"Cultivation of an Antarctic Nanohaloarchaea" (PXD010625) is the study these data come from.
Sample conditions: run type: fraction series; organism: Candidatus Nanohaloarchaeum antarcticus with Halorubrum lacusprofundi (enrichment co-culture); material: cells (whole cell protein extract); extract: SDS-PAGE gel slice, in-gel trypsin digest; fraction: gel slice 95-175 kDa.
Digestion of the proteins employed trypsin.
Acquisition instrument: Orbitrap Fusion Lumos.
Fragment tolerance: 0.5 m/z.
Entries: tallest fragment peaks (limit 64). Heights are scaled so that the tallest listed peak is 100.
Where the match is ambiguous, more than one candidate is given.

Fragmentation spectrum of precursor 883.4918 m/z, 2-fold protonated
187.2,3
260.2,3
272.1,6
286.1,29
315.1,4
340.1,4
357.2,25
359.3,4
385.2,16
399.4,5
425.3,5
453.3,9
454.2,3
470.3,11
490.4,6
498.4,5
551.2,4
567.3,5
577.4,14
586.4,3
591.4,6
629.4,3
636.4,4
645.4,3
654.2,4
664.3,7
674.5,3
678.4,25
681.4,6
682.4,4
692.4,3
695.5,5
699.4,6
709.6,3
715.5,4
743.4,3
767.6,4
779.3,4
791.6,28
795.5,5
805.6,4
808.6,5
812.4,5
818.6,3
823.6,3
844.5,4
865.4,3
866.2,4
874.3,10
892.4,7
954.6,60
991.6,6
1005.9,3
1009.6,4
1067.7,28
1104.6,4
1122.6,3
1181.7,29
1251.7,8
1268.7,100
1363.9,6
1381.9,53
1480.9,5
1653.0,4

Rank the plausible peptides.
LGDVLSNLYLTSMVLK, probability 0.99

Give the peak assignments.
ion	m/z
y2+	260.2
b3+	286.1
a4+	357.2
y3+	359.3
b4+	385.2
a5+	470.3
y4+	490.4
b5+	498.4
b6-H2O+	567.3
y5+	577.4
y10++	591.4
y6+	678.4
b7-H2O+	681.4
b7+	699.4
y7+	791.6
b8-NH3+	795.5
b8+	812.4
p-H2O++	874.3
y8+	954.6
y9+	1067.7
y10+	1181.7
y11-NH3+	1251.7
y11+	1268.7
y12-H2O+	1363.9
y12+	1381.9
y13+	1480.9
y15+	1653.0

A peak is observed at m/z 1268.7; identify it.
Peak at m/z 1268.7, assigned y11+: the last 11 residues (SNLYLTSMVLK), charge 1+.

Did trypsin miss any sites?
None.